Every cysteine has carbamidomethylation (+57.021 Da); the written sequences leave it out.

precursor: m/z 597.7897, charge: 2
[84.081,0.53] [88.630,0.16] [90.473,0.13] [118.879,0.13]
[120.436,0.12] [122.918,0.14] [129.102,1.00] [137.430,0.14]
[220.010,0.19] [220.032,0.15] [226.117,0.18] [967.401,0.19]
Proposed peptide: unidentified
Observed mass: 1193.565 Da

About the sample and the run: The sample analysed here came from Borreliella burgdorferi. Recorded for this sample: strain: B31-5A4; method: Q Exactive.